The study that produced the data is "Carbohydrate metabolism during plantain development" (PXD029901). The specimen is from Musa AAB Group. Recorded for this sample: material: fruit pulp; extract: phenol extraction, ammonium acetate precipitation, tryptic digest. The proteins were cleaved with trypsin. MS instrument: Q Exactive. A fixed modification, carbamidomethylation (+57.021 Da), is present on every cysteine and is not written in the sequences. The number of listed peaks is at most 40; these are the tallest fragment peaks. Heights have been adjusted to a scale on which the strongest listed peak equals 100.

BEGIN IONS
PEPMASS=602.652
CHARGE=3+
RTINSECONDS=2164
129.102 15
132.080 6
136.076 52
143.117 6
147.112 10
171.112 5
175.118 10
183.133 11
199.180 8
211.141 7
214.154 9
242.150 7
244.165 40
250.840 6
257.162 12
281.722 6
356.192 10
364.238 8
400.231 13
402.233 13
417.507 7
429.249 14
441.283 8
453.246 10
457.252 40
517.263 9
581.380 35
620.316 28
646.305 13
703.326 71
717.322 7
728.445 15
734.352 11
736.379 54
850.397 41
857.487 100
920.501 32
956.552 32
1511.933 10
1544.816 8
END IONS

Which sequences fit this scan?
IRPTLFEVFGEDASPK
Estimated probability: 99%

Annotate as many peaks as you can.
{"147.11": "y1", "244.17": "y2", "402.23": "y4", "517.26": "y5", "646.31": "y6", "703.33": "y7", "850.40": "y8", "581.38": "b5", "728.45": "b6", "857.49": "b7", "429.25": "b7 2+", "956.55": "b8", "129.10": "y1-H2O", "175.12": "b3-H2O 2+"}

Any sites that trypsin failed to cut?
No missed sites.

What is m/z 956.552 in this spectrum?
m/z: 956.552 | Ion: b8 | Description: the first 8 residues (IRPTLFEV), charge 1+

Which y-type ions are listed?
y1, y2, y4, y5, y6, y7 and y8.